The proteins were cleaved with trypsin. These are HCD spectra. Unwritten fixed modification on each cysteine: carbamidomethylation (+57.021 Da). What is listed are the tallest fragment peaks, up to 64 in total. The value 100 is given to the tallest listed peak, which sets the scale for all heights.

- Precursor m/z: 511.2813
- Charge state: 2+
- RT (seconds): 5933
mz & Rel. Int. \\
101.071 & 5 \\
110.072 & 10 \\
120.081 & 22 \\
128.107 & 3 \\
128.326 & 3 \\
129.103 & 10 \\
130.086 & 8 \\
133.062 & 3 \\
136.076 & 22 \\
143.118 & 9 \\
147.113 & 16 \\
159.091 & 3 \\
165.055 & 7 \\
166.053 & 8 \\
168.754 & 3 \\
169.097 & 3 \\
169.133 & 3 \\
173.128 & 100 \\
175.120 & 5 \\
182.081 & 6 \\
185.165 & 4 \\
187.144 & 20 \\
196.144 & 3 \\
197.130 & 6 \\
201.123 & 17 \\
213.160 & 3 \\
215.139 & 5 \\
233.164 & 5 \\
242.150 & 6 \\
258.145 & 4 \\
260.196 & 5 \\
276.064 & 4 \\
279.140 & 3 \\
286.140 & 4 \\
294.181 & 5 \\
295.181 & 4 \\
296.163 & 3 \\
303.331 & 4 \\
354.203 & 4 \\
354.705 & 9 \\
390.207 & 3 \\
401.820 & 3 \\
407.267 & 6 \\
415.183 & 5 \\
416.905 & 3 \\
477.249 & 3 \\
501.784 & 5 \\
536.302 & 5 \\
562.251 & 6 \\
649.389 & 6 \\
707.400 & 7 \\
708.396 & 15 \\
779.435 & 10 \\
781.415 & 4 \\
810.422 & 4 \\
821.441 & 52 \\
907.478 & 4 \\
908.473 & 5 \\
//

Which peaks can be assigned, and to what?
mz,ion
147.11,y1
260.20,y2
407.27,y3
536.30,y4
649.39,y5
821.44,y7
201.12,b2
258.15,b3
129.10,y1-18
130.09,y1-17
173.13,a2
286.14,int. IGD
415.18,int. GDLE
120.08,Imm-F

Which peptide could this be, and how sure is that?
SIGDLEFLK
Confidence: 0.99

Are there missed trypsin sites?
Zero missed sites.